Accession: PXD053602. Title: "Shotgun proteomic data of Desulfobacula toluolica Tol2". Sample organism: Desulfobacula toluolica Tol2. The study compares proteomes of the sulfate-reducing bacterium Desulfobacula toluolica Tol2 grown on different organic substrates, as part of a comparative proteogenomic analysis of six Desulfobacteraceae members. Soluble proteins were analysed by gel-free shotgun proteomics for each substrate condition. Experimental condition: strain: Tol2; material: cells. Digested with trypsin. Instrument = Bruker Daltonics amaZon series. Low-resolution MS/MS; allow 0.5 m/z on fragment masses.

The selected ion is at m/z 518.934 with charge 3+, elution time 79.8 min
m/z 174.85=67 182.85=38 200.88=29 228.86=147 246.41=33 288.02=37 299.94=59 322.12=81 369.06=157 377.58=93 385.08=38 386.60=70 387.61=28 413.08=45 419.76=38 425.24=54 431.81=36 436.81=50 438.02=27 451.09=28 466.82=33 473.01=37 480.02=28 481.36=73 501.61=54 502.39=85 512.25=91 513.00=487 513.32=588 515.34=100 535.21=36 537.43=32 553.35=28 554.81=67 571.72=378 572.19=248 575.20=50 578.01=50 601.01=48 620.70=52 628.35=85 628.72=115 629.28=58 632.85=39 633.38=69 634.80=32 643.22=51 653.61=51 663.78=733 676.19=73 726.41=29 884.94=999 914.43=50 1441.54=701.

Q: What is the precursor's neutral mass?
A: With 1.00728 as the proton mass, (m/z − 1.00728) × 3 = 1553.780 Da.

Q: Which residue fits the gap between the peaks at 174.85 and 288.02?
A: The step is 113.17; leucine or isoleucine (L/I) has residue mass 113.08 and matches it.

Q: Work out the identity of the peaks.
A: y1 +R at 174.85, y2 +I at 288.02, y3 +H at 425.24, y4 +S at 512.25, y5 +M at 643.22, y5(2+) at 322.12, y6(2+) +E at 386.60, y7(2+) +E at 451.09, y8(2+) +K at 515.34, y9(2+) +I at 571.72, y10(2+) +I at 628.72, y11(2+) +A at 663.78, y12 +D at 1441.54, b2 +ID at 228.86, b3 +A at 299.94, b4 +I at 413.08, y6-18(2+) at 377.58, a2 at 200.88, a4 at 385.08, precursor-18(3+) at 513.00

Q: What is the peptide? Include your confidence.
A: IDAIIKEEMSHIR [99%]

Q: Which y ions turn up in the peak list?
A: y1, y2, y3, y4, y5, y6, y7, y8, y9, y10, y11 and y12.